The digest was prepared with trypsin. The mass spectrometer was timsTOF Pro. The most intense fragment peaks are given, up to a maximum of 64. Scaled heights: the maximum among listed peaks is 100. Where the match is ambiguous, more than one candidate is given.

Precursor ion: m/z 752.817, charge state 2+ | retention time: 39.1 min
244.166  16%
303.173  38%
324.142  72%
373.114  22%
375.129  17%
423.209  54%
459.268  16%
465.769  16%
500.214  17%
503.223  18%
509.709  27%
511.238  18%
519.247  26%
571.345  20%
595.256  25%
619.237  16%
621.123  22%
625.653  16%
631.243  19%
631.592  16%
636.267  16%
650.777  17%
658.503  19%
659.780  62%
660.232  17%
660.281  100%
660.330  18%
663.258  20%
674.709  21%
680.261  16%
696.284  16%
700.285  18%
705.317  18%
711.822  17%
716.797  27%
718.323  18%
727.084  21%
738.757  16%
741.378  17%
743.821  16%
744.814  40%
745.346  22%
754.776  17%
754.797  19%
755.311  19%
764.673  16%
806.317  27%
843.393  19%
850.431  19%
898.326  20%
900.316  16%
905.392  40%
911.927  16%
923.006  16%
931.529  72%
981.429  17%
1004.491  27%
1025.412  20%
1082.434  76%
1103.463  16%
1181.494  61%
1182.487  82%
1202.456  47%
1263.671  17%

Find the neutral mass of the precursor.
M = (m/z − 1.00728) × 2 = 1503.619 Da.

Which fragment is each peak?
303.173 [y2], 324.142 [b2], 423.209 [b3], 519.247 [y4], 595.256 [b5], 650.777 [y11-H2O^2], 659.780 [y11^2], 1025.412 [y8], 1082.434 [y9], 1181.494 [y10], 1182.487 [y10+i], 1202.456 [b10]

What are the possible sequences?
WHVGDFEDTDQR
Reliability: 0.99

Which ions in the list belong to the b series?
b2, b3, b5 and b10.